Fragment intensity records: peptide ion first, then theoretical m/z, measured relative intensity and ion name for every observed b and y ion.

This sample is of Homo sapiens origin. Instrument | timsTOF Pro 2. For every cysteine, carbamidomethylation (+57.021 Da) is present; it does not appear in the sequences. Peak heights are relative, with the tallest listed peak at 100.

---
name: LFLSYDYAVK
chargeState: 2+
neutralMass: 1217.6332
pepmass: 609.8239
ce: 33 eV
x: [246.181,261.160,317.218,480.282,595.309,758.372,845.404,958.488,1105.556]
ab: [71,34,25,50,31,20,43,100,45]
label: ["y2","b2","y3","y4","y5","y6","y7","y8","y9"]

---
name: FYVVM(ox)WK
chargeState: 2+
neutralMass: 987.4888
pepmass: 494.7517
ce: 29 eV
x: [333.192,410.207,480.228,579.296,678.364,841.428]
ab: [100,77,76,54,58,98]
label: ["y2","b3","y3","y4","y5","y6"]

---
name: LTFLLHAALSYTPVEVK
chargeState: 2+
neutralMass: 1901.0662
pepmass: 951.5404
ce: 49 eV
x: [375.224,475.292,571.345,588.376,672.393,725.434,796.472,835.456,867.509,922.488,980.593,1035.572,1067.625,1106.609,1177.646,1230.688,1314.705,1331.736,1428.789]
ab: [65,100,43,100,68,41,71,48,86,42,58,69,33,58,27,68,76,48,50]
label: ["y3","b4","y5","b5","y6","b6","b7","y7","b8","y8","b9","y9","b10","y10","y11","b11","y12","b12","b13"]

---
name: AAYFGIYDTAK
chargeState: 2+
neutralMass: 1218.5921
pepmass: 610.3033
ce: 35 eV
x: [306.145,319.198,434.225,597.288,710.372,767.393,914.462,1077.525,1148.562]
ab: [32,20,38,27,49,100,64,31,22]
label: ["b3","y3","y4","y5","y6","y7","y8","y9","y10"]

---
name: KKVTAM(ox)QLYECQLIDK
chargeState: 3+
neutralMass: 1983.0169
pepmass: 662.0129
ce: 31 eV
x: [458.768,528.350,540.299,604.821,675.386,728.844,776.397,803.444,805.407,814.887,861.950,905.440,916.528,1068.503,1208.634]
ab: [100,47,98,75,24,8,53,29,59,94,65,39,52,18,36]
label: ["b8²⁺","b5","b9²⁺","b10²⁺","b6","y11²⁺","y6","b7","b13²⁺","y13²⁺","b14²⁺","y7","b8","y8","b10"]